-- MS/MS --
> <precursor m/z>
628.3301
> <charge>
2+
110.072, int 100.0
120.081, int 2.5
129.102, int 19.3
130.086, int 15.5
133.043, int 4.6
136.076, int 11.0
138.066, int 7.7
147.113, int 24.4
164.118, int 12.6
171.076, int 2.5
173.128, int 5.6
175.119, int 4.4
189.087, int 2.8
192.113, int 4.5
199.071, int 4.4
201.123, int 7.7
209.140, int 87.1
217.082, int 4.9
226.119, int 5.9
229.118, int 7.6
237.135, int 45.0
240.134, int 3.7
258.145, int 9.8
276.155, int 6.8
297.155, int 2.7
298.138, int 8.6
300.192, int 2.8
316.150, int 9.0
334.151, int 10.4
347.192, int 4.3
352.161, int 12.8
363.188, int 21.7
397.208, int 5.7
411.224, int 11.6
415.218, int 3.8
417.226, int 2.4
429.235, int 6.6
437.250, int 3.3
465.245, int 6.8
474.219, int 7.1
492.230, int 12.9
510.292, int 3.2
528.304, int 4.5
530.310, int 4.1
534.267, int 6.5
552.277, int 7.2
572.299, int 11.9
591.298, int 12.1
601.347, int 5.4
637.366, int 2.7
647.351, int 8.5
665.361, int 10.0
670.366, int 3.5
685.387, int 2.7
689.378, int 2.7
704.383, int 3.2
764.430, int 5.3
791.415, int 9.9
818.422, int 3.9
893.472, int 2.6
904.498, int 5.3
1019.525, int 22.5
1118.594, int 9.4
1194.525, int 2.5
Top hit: HVDISIVESEK
Assignment confidence: 0.99
PTMs: none; Chemical formula: C54H90N14O20; Mass error: +0.1 ppm; Cleavages seen: 10 of 10; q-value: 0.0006; Order not shown by the fragments: none
Ion assignments:
mz,ion
110.07,imm H
129.10,y1-H2O
130.09,y1-NH3
147.11,y1
173.13,internal-IS-CO
189.09,internal-ES-CO
199.07,internal-ES-H2O
201.12,internal-IS
209.14,a2
217.08,internal-ES
229.12,internal-DI
237.14,b2
258.15,y2-H2O
276.16,y2
298.14,internal-DIS-H2O
300.19,internal-SIV
316.15,internal-DIS
334.15,b3-H2O
352.16,b3
363.19,y3
415.22,internal-VDIS
429.24,internal-DISI
437.25,a4
465.25,b4
474.22,y4-H2O
492.23,y4
534.27,b5-H2O
552.28,b5
591.30,y5
637.37,a6
647.35,b6-H2O
665.36,b6
704.38,y6
764.43,b7
791.42,y7
893.47,b8
904.50,y8
1019.53,y9
1118.59,y10

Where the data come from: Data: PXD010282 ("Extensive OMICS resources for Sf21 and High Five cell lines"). The study's record names Spodoptera frugiperda and Trichoplusia ni. Sample details: strain: Sf21; material: cells; extract: tryptic peptides, high pH reversed-phase prefractionated; method: MaxQuant Andromeda peak list, HCD FTMS. Digestion: trypsin. Peaks come from MaxQuant's processed lists, in which most multiply charged fragments are given as 1+.